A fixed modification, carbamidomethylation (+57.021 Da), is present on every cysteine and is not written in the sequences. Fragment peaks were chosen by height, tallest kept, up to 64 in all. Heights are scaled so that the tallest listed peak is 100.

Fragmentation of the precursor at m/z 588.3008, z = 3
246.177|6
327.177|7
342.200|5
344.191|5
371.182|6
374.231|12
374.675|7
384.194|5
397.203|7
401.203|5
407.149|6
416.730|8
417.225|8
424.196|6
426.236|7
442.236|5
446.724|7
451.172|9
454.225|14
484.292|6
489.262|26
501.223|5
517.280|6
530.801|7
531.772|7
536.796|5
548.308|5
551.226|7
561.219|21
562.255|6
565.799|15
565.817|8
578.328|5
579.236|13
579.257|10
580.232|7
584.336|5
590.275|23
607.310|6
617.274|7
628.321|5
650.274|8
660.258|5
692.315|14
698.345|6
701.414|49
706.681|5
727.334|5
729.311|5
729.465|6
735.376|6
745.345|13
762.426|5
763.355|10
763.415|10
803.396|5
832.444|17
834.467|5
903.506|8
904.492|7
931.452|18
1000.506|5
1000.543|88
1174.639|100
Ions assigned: 246.177 y2+ +VK, 489.262 y5+ +DAG, 701.414 y7+ +LV, 416.730 y8++ +M, 1000.543 y10+ +PA, 579.236 b6+, 692.315 b7+ +I, 763.355 b8+ +A, 931.452 b10+ +PA, 745.345 b8-H2O+, 401.203 int(TGEI)
Rank 1: GAYTGEIAPAMLVDAGVK
Certainty: 90%
Lower-ranked matches: none in contention
Molecular formula: C78H127N19O25S; Mass error: -9.4 ppm; Matched intensity: 34%; Bonds covered: 7 of 17; Neutral mass: 1761.881 Da; Order taken from the database: G1-E6, P9-A10, L12-V13, D14-G16, V17-K18

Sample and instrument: Enzyme: trypsin.